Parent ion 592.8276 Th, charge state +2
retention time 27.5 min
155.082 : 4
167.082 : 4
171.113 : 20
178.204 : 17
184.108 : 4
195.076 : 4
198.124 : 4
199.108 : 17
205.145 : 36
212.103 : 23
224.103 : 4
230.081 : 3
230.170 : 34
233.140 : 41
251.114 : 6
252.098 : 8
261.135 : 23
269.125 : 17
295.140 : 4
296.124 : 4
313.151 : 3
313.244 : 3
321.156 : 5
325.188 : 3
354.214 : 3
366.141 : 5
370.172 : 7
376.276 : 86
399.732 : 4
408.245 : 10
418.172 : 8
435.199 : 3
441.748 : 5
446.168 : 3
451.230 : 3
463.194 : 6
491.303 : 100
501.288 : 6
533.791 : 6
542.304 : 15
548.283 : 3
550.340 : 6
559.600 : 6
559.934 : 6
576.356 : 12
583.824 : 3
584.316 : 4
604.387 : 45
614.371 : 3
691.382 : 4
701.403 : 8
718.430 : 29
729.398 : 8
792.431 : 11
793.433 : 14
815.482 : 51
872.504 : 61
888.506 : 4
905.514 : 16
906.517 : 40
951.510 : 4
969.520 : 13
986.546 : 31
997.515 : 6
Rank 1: TPNGPNIDK(+229.16), high, 99%
Error: +0.6 ppm
Taxon: Mus musculus
Neutral mass: 1183.641 Da
Order not fixed by the main ion series: none
Assigned peaks:
- 491.303: y2
- 376.276: y1
- 872.504: y6
- 815.482: y5
- 604.387: y3
- 230.170: tag ion
- 986.546: y7
- 718.430: y4
- 212.103: internal PN
- 171.113: a2
- 199.108: b2
- 269.125: internal PNG
- 542.304: y8²⁺
- 969.520: y7-NH3
- 408.245: y5²⁺
- 701.403: y4-NH3
- 370.172: b4
- 533.791: y8-NH3²⁺
- 295.140: b3-H2O
- 584.316: prec-NH3²⁺
- 399.732: y5-NH3²⁺
- 184.108: internal PN-CO
- 296.124: b3-NH3
- 155.082: internal GP
- 313.151: b3
- 325.188: internal PNI
- 583.824: prec-H2O²⁺

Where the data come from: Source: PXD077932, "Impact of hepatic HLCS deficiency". Taxonomy: Mus musculus. Recorded for this sample: run type: fraction series; material: liver; genotype: Hlcs floxed; time: 24 h fasted; tmt mix: eGFP-injected control and iCre-injected Hlcs liver knockout; fraction: 7. Protease used: trypsin. Spectra from Orbitrap Fusion Lumos, fragmentation method HCD.